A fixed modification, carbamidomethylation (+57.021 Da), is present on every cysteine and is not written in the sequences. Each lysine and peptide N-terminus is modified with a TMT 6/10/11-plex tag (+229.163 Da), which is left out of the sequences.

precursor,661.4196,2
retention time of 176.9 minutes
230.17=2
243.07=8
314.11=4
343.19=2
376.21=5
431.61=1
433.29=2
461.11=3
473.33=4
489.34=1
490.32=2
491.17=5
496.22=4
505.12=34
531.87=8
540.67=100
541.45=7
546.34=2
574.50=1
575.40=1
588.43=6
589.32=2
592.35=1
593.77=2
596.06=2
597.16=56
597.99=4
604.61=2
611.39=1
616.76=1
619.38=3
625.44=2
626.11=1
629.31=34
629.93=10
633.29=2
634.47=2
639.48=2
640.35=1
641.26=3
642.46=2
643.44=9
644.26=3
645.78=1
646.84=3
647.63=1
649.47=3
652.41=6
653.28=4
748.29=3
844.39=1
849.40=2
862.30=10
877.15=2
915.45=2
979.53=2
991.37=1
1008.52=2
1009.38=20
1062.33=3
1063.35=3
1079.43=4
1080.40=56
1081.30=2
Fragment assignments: 376.21 = y1, 473.33 = y2, 979.53 = y6, 849.40 = b5, 652.41 = parent-H2O++
Possible sequences:
1) IFVM[Oxidation]IPK (fair)

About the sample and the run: The sample under study is from Mus musculus. Protein digestion was performed with trypsin. How were the spectra acquired? On Orbitrap Fusion Lumos, using CID. Expect fragment mass errors of up to 0.5 m/z.